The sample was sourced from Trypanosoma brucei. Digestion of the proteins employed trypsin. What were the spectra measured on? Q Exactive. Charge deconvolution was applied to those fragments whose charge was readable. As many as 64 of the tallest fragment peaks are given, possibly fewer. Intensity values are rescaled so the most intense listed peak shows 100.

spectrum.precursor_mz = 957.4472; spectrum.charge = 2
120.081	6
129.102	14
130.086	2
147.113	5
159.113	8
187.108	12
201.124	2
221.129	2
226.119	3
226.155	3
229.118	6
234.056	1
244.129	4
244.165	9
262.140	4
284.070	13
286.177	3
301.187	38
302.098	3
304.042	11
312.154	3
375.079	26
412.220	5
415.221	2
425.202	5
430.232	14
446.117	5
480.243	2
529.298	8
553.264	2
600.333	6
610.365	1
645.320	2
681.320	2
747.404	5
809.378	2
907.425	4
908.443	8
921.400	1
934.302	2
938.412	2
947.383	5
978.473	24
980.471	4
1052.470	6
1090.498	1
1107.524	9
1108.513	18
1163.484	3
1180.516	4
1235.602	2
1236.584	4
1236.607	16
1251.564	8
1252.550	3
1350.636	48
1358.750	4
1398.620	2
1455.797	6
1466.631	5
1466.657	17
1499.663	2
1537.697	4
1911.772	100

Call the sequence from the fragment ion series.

With a charge of 2+, the precursor at m/z 957.4472 amounts to 1912.880 Da as a neutral molecule.

y ladder, starting at 19.018 for water plus a proton, read from the C-terminus:
y1 147.113: +128.095 = K
y2 262.140: +115.027 = D
y3 425.202: +163.062 = Y
y4 553.264: +128.062 = Q
y5 681.320: +128.056 = Q
y6 809.378: +128.058 = Q
y7 938.412: +129.034 = E
y8 1052.470: +114.058 = N
y9 1180.516: +128.046 = Q
y10 1251.564: +71.048 = A
y11 1398.620: +147.056 = F
y12 1499.663: +101.043 = T
What remains between the final y ion and the whole peptide (MH+)? 414.22 = a gap of unknown composition

With a proton (1.007) as the starting point, the b ladder from the N-terminus reads:
b2 187.108: +186.101 = a gap, perhaps S + V
b3 286.177: +99.069 = V
b4 415.221: +129.044 = E

Together the steps give <186.101>VETFAQNEQQQYDK, with each open stretch written as its mass.

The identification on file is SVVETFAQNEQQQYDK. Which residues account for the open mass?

186.101 Da is SV, whose residues add up to 186.100.
Whole peptide: calculated 1912.880 Da, measured 1912.880.

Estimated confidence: 99%
What each peak is: 129.10 [y(1)-H2O], 187.11 [b(2)], 159.11 [a(2)], 1251.56 [y(10)], 1052.47 [y(8)], 120.08 [immonium F], 147.11 [y(1)], 425.20 [y(3)], 1180.52 [y(9)], 244.13 [y(2)-H2O], 262.14 [y(2)], 1163.48 [y(9)-NH3], 286.18 [b(3)], 938.41 [y(7)], 1499.66 [y(12)], 681.32 [y(5)], 415.22 [b(4)], 645.32 [b(6)-H2O], 130.09 [y(1)-NH3], 1398.62 [y(11)], 553.26 [y(4)], 809.38 [y(6)], 921.40 [y(7)-NH3]